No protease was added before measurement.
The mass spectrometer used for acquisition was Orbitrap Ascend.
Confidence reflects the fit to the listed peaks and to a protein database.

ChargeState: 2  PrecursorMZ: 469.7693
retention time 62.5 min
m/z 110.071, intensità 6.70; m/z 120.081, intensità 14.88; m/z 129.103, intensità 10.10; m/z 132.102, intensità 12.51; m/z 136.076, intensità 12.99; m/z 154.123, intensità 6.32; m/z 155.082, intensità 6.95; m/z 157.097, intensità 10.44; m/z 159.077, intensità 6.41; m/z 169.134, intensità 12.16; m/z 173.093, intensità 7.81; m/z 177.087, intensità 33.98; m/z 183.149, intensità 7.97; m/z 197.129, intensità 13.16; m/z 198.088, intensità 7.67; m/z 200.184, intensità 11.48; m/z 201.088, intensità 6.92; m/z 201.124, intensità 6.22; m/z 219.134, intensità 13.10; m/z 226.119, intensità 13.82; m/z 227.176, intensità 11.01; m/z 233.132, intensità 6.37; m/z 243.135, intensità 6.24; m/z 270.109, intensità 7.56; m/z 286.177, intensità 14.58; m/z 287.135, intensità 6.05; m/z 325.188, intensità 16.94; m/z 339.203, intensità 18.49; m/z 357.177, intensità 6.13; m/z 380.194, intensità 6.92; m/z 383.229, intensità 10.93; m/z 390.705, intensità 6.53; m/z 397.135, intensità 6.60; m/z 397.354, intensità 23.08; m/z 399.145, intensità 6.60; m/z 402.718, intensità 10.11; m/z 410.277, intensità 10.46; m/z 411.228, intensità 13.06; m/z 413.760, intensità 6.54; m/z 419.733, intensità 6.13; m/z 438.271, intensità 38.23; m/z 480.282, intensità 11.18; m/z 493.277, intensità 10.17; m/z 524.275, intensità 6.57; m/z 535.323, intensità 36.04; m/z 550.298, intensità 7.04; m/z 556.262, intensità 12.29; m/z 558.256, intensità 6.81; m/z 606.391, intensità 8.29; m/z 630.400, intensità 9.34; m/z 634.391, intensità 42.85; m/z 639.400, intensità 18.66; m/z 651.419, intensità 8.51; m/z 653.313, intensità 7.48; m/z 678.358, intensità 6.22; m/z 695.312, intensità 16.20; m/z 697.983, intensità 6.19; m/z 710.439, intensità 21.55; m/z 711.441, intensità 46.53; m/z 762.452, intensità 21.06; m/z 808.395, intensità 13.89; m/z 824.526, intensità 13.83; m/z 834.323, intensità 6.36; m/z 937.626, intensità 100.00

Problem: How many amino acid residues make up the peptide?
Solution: Number of residues: 9.

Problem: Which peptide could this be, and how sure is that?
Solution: {"VPQLPVQSA": "90%"}

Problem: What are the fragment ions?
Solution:
634.391 b6
438.271 b4
535.323 b5
177.087 y2
762.452 b7
339.203 internal PQL
325.188 b3
197.129 b2
169.134 a2
410.277 a4
159.077 y2-H2O
287.135 y3-H2O